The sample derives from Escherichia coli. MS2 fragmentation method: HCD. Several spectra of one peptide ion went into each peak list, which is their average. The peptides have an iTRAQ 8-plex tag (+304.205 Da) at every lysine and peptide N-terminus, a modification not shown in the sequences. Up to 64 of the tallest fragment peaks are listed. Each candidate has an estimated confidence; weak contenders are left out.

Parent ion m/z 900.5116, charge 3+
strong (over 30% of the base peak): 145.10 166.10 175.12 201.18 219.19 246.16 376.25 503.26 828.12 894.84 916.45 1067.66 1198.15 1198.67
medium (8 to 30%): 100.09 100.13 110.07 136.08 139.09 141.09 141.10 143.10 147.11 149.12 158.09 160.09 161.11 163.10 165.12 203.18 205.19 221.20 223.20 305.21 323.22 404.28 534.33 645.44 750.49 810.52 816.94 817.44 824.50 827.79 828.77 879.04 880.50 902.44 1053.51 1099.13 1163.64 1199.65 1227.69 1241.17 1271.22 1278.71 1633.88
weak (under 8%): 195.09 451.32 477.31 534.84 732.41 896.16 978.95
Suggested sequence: ALRPLPDKFHGLQDQEAR, probability 99%
Elemental formula: C106[13C]14H195N35[15N]2O33; Taxon: Escherichia coli
Ions assigned: imm. H at 110.07, y1-NH3 at 158.09, y1 at 175.12, y2 at 246.16, whole tag at 305.21, b3++ at 323.22, b1 at 376.25, y4 at 503.26, b7++ at 534.33, b7++ isotope at 534.84, b3 at 645.44, b8++ at 750.49, y11++ at 816.94, y11++ isotope at 817.44, parent-NH3+++ at 894.84, y8 at 916.45, y9 at 1053.51, b7 at 1067.66, b14++ at 1099.13, b16++ at 1227.69